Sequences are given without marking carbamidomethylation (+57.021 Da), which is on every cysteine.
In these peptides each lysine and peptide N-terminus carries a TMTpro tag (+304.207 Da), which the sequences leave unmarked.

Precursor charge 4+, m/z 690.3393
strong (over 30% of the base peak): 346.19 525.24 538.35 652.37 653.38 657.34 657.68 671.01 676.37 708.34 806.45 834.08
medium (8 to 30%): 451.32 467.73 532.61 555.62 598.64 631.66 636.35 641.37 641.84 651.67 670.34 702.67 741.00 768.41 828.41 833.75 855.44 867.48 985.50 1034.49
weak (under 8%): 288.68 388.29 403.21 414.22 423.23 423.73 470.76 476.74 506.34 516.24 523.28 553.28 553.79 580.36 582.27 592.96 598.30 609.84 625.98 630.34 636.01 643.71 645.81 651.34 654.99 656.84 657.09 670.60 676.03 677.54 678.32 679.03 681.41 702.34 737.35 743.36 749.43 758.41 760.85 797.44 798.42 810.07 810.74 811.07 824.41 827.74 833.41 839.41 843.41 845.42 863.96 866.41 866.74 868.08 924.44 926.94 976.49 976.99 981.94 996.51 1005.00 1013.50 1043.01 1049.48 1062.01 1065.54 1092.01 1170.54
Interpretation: RDDNEDNKS[+79.9663]EVDDSK
Est. probability: 0.99
Could also be: n/a
Modified residues: phosphorylation on S9
Elemental formula: C91[13C]21H184N25[15N]6O46P
Precursor mass error: +0.2 ppm
Intensity explained: 33%
Bonds covered: 13 of 14
Protein match: RNA-binding protein, putative (PF3D7_1004400, Q8IJZ3)
Taxon: Plasmodium falciparum
Neutral mass: 2757.328 Da
Order taken from the database: R1-D2
Fragment ions: b6++ (525.24), y2 (538.35), y3 (653.38), b3++ (346.19), y9-H3PO4++ (806.45), y4 (768.41), y12-H3PO4++ (985.50), y1 (451.32), b13+++ (741.00), y5 (867.48), y9++ (855.44), b12+++ (702.67), b8+++ (532.61), b5++ (467.73), y12++ (1034.49), y6 (996.51), b7++ (582.27), y10-H3PO4++ (863.96), b6 (1049.48), b2++ (288.68), b8++ (798.42), b13-H3PO4++ (1062.01), y8-H3PO4++ (749.43), y13-H3PO4++ (1043.01), y7-H3PO4 (1065.54), y13++ (1092.01), b6-H2O++ (516.24), b4++ (403.21)

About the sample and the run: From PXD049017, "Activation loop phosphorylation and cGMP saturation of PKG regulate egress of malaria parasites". organism=Plasmodium falciparum 3D7. Sample conditions: strain: 3D7; material: schizonts; treatment: compound 2 for 2 h then washout for 15 min; extract: phosphopeptides (SMOAC TiO2 and Fe-NTA), high pH reversed-phase fraction; tmt mix: PKG-GFP control, pkg T695A and pkg T695E lines (rapamycin treated), 3 biological x 2 technical replicates; fraction: 4. Peptides were generated by digestion with trypsin. How were the spectra acquired? On Orbitrap Eclipse, using CID.